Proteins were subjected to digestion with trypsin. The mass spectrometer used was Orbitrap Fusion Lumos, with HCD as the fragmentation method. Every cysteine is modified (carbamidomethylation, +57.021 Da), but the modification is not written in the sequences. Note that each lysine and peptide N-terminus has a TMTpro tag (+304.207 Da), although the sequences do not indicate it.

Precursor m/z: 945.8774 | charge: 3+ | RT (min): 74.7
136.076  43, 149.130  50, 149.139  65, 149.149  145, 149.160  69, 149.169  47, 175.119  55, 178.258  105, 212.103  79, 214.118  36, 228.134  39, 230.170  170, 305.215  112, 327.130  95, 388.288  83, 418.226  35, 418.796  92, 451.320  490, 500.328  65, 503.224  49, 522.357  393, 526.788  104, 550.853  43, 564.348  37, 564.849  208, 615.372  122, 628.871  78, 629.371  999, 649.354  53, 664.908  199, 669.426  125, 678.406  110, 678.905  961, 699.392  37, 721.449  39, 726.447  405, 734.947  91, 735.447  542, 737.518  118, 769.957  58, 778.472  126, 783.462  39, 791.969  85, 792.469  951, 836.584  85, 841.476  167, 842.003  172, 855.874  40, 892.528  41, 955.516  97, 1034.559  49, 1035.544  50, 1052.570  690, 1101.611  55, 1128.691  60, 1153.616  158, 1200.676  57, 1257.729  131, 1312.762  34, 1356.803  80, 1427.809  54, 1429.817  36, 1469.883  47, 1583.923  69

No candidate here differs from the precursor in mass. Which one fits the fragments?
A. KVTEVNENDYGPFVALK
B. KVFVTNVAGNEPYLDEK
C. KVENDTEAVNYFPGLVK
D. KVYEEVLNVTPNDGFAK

Choose D, KVYEEVLNVTPNDGFAK.

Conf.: very high
Annotated peaks: 136.076 imm. Y | 212.103 internal PN | 214.118 internal NV | 228.134 internal LN | 305.215 tag ion | 327.130 internal PND | 418.796 b_2++ | 451.320 y_1 | 500.328 b_3++ | 522.357 y_2 | 526.788 y_7++ | 564.849 b_4++ | 629.371 b_5++ | 669.426 y_3 | 678.905 b_6++ | 726.447 y_4 | 735.447 b_7++ | 737.518 b_1 | 783.462 b_8-H2O++ | 792.469 b_8++ | 836.584 b_2 | 841.476 y_5 | 842.003 b_9++ | 892.528 b_10++ | 955.516 y_6 | 1034.559 y_7-H2O | 1035.544 y_7-NH3 | 1052.570 y_7 | 1128.691 b_4 | 1153.616 y_8 | 1257.729 b_5 | 1356.803 b_6 | 1469.883 b_7 | 1583.923 b_8